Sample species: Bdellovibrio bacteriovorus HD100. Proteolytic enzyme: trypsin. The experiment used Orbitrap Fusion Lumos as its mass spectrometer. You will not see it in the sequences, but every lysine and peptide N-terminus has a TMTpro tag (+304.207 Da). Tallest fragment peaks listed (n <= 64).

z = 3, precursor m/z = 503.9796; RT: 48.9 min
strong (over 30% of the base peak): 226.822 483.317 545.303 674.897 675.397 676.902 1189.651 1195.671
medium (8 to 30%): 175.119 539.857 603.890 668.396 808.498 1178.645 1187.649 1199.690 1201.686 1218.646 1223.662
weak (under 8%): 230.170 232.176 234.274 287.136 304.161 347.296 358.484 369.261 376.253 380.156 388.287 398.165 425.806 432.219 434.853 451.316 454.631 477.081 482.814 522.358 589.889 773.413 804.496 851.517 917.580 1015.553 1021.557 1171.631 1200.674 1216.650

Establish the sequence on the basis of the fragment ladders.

Precursor m/z = 503.9796, charge = 3+, neutral mass = 1508.917 Da.

The y-ion series, read from the C-terminus, with a start of 19.018 (water plus a proton):
y1 175.119: +156.101 = R
y2 304.161: +129.042 = E
y3 432.219: +128.058 = Q
y4 545.303: +113.084 = L/I
y6 773.413: +228.110 = a gap that could be D + L/I, or E + V, or M + P
Whole peptide (MH+) minus the last y ion: 736.51 = K(+304.21) with the terminal +304.21

Combined: K[gap 228.110]LQER. These steps give only the mass of each gap. L stands for leucine or isoleucine, which have the same mass.

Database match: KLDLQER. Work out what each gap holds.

LD weighs 228.111, for the gap of 228.110.
Calculated mass 1508.917 Da; observed 1508.917 Da.

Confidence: 99%
Matched peaks:
* 175.119 = y1
* 304.161 = y2
* 432.219 = y3
* 545.303 = y4
* 773.413 = y6
* 369.261 = b1++
* 425.806 = b2++
* 483.317 = b3++
* 539.857 = b4++
* 603.890 = b5++
* 287.136 = y2-NH3